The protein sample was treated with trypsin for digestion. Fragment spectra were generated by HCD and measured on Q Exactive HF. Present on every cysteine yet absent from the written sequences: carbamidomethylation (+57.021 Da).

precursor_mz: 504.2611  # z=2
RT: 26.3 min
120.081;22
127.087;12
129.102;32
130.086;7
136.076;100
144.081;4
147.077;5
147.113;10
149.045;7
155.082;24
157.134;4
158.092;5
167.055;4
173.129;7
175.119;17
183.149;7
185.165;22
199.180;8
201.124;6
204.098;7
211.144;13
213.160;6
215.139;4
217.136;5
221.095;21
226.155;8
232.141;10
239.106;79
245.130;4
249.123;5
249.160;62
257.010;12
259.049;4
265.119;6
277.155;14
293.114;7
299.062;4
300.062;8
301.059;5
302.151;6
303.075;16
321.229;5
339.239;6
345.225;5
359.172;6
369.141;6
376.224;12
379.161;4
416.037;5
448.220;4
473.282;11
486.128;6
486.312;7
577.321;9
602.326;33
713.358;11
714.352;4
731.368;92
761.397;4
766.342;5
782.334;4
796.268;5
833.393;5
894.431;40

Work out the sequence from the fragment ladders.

The precursor at m/z 504.2611, charge 2+, has a neutral mass of 1006.508 Da.

Stepping through the y ions from the C-terminus, beginning from water plus a proton (19.018):
y1 175.119: +156.101 = R
y2 232.141: +57.022 = G
y3 345.225: +113.084 = L/I
y4 473.282: +128.057 = Q
y5 602.326: +129.044 = E
y6 731.368: +129.042 = E
y7 894.431: +163.063 = Y
Step from the last y ion to MH+: 113.08 = L/I

Result: LYEEQLGR, 1006.508 Da (calculated). Caveat: nothing in these steps tells L from I.

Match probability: 99%
Fragment matches: 136.076 -> immonium Y; 158.092 -> y1-NH3; 175.119 -> y1; 232.141 -> y2; 249.160 -> a2; 265.119 -> internal YE-CO; 277.155 -> b2; 293.114 -> internal YE; 345.225 -> y3; 473.282 -> y4; 602.326 -> y5; 713.358 -> y6-H2O; 731.368 -> y6; 894.431 -> y7